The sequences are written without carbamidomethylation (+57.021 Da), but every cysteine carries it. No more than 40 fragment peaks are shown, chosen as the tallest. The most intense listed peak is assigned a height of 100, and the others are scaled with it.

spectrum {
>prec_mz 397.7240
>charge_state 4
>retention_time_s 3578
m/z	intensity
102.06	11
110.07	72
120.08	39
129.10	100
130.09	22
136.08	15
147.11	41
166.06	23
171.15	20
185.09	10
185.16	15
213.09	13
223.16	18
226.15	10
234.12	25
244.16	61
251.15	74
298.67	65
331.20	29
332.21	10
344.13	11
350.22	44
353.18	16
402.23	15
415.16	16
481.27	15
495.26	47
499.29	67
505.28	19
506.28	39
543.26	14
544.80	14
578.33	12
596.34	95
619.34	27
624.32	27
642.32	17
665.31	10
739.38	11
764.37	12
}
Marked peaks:
y1 +K	147.11
y2 +P	244.16
y3 +S	331.20
y4 +A	402.23
y5 +P	499.29
y6 +P	596.34
y6^2	298.67
y12^2	619.34
b3 +VLH	350.22
b7	764.37
b10^2 +KVP	544.80
y1-H2O	129.10
y1-NH3	130.09
y2-H2O	226.15
y5-H2O	481.27
y6-H2O	578.33
b3-H2O	332.21
a2	185.16
internal SP	185.09
internal PD	213.09
internal LH-CO	223.16
internal LH	251.15
internal PDM	344.13
internal PPAS	353.18
internal PDMA	415.16
internal PDMAK	543.26
internal PDMAKV	642.32
immonium H	110.07
Best hit: VLHPDMAKVPPASPK with an M+1 precursor - probable, 90%
Calculated mass: 1585.8650 Da | Share of listed intensity explained: 76% | Precursor neutral mass: 1586.867 Da (M+1 peak) | Stretches of unproven order: V1-H3, P4-A7, K8-V9

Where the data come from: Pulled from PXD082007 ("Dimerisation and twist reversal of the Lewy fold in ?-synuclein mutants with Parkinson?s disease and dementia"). The sample was prepared from Homo sapiens. Recorded for this sample: material: brain; extract: sarkosyl-insoluble fraction; method: label-free LC-MS/MS, Q Exactive Plus. The digestion used trypsin. These are HCD spectra.